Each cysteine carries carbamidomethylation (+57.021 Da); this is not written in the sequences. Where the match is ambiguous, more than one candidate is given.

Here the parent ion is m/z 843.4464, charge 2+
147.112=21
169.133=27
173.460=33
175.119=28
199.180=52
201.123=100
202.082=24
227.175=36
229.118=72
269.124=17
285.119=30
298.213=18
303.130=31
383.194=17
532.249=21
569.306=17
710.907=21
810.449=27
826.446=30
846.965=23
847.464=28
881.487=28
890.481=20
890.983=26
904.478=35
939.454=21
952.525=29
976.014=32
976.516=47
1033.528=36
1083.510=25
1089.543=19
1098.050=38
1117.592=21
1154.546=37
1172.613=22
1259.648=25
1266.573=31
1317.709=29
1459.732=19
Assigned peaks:
- y1 +K, 147.112
- y5, 569.306
- y8 +GAI, 810.449
- y9 +A, 881.487
- y10 +A, 952.525
- y12 +GY, 1172.613
- y13 +S, 1259.648
- y15 +AE, 1459.732
- b2 +II, 227.175
- b3 +A, 298.213
- b12, 1117.592
- a2, 199.180
Leading candidate: IIAESGYAAGAIHDGLK, 99%
Molecular formula: C75H120N20O24 | Precursor mass error: -0.1 ppm | Bonds covered: 9 of 16 | Measured neutral mass: 1684.878 Da | Order taken from the database: G6-Y7, G10-I12, H13-L16

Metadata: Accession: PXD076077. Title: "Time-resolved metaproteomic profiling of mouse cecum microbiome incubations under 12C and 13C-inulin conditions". The proteins underwent trypsin digestion. MS instrument: Orbitrap Fusion | fragmentation: HCD.